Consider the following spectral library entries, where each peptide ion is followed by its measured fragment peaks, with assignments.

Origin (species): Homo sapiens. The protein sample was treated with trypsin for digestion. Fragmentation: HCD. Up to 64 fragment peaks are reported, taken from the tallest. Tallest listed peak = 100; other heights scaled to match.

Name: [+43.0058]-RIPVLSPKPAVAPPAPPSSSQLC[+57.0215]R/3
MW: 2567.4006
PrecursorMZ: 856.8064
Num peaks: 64
200.115 6 b1
226.118 6
226.156 4 int(PK)
266.150 8 int(APP)
268.166 8 int(PAV)
313.198 6 b2
339.202 8 int(PAVA)
467.728 2 y8++
509.319 4 b4
516.250 27 y9++
516.320 3 b9++
538.791 6
551.843 2 b10++
564.349 11 int(PKPAVA)
580.343 2
622.403 20 b5
622.896 2
636.896 6 b12++
648.822 100 y12++
651.376 7
673.578 3
685.419 2 b13++
685.924 5
691.428 3 b6-H2O
692.409 2 b6-NH3
709.435 25 b6
755.471 2
769.467 7 b15++
783.402 2
817.414 2
823.512 12
837.388 2 y7
848.957 5
917.551 4 b8-NH3
934.422 10
934.608 11
935.447 4
935.587 6
960.581 3
977.618 2
1005.617 5
1015.485 2
1031.489 42 y9
1076.563 12
1089.559 3
1102.509 7
1103.530 4
1173.745 4
1199.581 41 y11
1201.769 5
1202.769 8
1227.753 5
1244.778 16 a12
1245.800 12
1246.788 4
1255.769 9 b12-NH3
1272.779 57 b12
1280.626 4
1287.701 2
1296.637 81 y12
1367.678 15 y13
1466.718 2
1537.908 5 b15
1634.825 4 y16
Estimated confidence: very high, 99%